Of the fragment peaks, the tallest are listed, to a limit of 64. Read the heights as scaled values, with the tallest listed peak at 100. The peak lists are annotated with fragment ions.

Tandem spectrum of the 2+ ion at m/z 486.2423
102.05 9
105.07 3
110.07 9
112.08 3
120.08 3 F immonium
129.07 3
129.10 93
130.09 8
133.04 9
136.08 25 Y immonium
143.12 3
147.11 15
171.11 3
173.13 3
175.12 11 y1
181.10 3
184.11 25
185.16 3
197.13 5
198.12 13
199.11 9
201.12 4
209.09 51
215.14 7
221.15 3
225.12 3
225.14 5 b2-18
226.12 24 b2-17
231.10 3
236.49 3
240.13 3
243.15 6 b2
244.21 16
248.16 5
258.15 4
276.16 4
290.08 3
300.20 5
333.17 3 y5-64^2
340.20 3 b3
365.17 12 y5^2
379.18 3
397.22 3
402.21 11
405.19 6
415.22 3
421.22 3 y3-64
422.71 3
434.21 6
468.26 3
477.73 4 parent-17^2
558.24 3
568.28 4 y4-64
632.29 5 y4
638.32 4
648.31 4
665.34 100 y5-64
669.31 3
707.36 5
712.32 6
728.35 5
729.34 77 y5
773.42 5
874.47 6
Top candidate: NKPFM[Oxidation]YR
Probability correct: 80%
Neutral mass: 970.470 Da

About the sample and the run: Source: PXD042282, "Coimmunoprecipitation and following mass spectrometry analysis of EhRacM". Material from Entamoeba histolytica HM-1:IMSS was analysed. The sample: strain: HM-1:IMSS; material: trophozoites; genotype: HA-EhRacM overexpression; treatment: DSP crosslinking; medium: BIS medium; extract: anti-HA co-immunoprecipitation eluate. enzyme=trypsin. The spectra were recorded on Orbitrap Fusion Lumos.